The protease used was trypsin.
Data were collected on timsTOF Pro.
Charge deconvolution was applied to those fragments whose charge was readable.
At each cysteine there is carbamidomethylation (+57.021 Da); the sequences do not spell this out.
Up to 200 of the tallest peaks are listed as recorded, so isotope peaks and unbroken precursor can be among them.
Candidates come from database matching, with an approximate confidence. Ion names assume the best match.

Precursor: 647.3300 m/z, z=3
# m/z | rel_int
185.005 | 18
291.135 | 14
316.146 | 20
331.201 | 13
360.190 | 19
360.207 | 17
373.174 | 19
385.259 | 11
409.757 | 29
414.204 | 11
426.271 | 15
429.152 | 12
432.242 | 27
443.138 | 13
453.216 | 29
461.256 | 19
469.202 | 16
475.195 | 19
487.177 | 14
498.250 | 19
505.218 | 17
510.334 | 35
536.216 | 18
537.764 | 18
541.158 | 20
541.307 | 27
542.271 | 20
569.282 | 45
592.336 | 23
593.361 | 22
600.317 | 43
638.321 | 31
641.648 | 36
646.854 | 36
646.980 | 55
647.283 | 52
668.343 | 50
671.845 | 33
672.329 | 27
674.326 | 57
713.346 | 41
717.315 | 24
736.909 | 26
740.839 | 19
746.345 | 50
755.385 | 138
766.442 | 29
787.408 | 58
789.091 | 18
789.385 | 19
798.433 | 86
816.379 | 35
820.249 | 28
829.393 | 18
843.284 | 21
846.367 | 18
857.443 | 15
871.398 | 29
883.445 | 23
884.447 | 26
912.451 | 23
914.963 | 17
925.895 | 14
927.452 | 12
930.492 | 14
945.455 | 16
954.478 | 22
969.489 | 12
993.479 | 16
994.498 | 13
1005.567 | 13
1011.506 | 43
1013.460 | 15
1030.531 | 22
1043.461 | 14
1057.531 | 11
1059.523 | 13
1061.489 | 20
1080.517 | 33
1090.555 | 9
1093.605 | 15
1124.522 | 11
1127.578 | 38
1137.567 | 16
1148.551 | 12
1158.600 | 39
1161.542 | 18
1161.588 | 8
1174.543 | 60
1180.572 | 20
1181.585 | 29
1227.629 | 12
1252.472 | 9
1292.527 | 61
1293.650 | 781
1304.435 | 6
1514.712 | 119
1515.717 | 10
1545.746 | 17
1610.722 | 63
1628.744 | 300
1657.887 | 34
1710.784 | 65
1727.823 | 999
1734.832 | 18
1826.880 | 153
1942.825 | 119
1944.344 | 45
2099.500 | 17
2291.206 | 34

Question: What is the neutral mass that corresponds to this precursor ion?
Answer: By the relation M = (m/z − 1.00728) × 3, M is 1938.968 Da.

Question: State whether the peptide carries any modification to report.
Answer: Yes, this peptide carries lactylation on K7.

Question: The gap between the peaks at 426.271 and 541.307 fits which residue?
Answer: The separation is 115.036, consistent with aspartate (D) at residue mass 115.027.

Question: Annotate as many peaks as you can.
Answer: 569.282 is y4, 668.343 is y5 +V, 755.385 is y6 +S, 883.445 is y7 +Q, 954.478 is y8 +A, 1011.506 is y9 +G, 671.845 is y11++ +K[+72.0211]M, 1514.712 is y13 +DG, 1628.744 is y14 +N, 1727.823 is y15 +V, 1826.880 is y16 +V, 426.271 is b4, 541.307 is b5 +D, 798.433 is b7 +GK[+72.0211], 1057.531 is b10 +MGA, 993.479 is y9-H2O, 1124.522 is y10-H2O, 1610.722 is y14-H2O, 1710.784 is y15-NH3, 912.451 is b8-NH3, 969.489 is b9-NH3, 884.447 is b16-NH3++, 641.648 is p-NH3+++, 373.174 is internal-DGK[+72.0211], 1515.717 is y13 iso1

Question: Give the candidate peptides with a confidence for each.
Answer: {"LVVNDGK[+72.0211]MGAQSVYHLH": "90%"}

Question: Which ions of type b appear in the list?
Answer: b4, b5, b7 and b10.

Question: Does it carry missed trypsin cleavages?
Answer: It has none.